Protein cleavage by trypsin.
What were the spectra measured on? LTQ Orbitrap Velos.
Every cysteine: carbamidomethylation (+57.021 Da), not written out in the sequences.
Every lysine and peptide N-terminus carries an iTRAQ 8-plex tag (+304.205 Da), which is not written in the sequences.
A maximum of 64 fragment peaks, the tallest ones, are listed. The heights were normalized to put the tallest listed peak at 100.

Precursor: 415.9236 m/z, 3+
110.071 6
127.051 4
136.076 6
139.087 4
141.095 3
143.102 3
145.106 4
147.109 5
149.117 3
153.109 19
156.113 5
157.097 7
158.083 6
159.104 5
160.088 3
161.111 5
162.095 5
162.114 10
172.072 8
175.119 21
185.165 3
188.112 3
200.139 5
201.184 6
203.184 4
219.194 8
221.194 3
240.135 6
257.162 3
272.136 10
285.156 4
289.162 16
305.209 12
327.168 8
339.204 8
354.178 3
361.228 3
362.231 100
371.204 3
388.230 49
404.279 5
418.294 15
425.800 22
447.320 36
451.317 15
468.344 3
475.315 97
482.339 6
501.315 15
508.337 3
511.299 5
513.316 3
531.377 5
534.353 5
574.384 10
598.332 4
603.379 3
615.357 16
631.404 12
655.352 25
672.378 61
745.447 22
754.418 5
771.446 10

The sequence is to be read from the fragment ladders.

The precursor at m/z 415.9236 with charge 3+ has a neutral mass of 1244.749 Da.

From a start of water plus a proton (19.018), the y ions read from the C-terminal end:
y1 175.119: +156.101 = R
y2 289.162: +114.043 = N
y3 388.230: +99.068 = V
y4 501.315: +113.085 = L/I
y5 615.357: +114.042 = N
y6 672.378: +57.021 = G
y7 771.446: +99.068 = V
Spacing between the final y ion and MH+: 474.31 = possibly A + V, or G + L/I, after taking off the terminal +304.21 (order not shown)

Series: b; read from: N-terminus; start: a proton (1.007):
b1 362.231: +361.224 = G with the terminal +304.21
b2 475.315: +113.084 = L/I
b3 574.384: +99.069 = V
b4 631.404: +57.020 = G
b5 745.447: +114.043 = N

The spectrum matches GIVGNIVNR, whose calculated mass is 1244.751 Da. Note that the steps do not separate L from I.

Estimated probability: 0.99
What each peak is:
y1	175.119
y2	289.162
y3	388.230
y4	501.315
y5	615.357
y6	672.378
y7	771.446
b1	362.231
b2	475.315
b3	574.384
b4	631.404
b5	745.447
y2-NH3	272.136
y3-NH3	371.204
y5-NH3	598.332
y6-NH3	655.352
y7-NH3	754.418
a2	447.320
internal VG	157.097
internal GN	172.072
internal GNI	285.156